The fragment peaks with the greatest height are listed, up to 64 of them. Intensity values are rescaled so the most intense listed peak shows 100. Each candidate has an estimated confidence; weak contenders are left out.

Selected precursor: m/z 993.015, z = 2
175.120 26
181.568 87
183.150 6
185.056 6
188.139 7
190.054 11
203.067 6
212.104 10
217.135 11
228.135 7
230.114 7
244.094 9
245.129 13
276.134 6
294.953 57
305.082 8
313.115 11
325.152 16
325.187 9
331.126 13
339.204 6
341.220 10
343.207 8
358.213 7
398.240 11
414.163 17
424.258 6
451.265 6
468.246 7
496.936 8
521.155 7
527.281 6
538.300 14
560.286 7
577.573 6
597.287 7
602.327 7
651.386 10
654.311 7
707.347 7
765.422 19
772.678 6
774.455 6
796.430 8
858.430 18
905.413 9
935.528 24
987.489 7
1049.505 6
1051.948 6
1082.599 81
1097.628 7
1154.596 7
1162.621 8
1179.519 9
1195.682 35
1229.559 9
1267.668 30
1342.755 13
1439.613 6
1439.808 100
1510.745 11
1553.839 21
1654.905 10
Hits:
1. DSQTNPFIFK[Acetyl]NISYLR, 99%
Modifications: acetylation on K10
Chemical formula: C91H137N23O27
Calculated mass: 1984.0054 Da
Bond coverage: 13 of 15
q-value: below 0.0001
From protein: Endoribonuclease YSH1 (YSH1, Q06224)
Order taken from the database: D1-S2, Y14-L15
Identified fragments: 175.120 (y1), 451.265 (y3), 538.300 (y4), 651.386 (y5), 765.422 (y6), 935.528 (y7), 1082.599 (y8), 1195.682 (y9), 1342.755 (y10), 1439.808 (y11), 1553.839 (y12), 1654.905 (y13), 203.067 (b2), 331.126 (b3), 185.056 (b2-H2O), 313.115 (b3-H2O), 414.163 (b4-H2O), 212.104 (internal NP), 217.135 (internal PF-CO), 228.135 (internal NI), 230.114 (internal QT), 245.129 (internal PF), 358.213 (internal PFI), 398.240 (internal K[Acetyl]NI)

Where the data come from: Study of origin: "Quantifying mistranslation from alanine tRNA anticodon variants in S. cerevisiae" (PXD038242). Taxonomy: Saccharomyces cerevisiae. The sample: material: cells; medium: medium lacking leucine and uracil. Proteolysis: trypsin. The instrument was Orbitrap Eclipse, and the fragmentation method was HCD.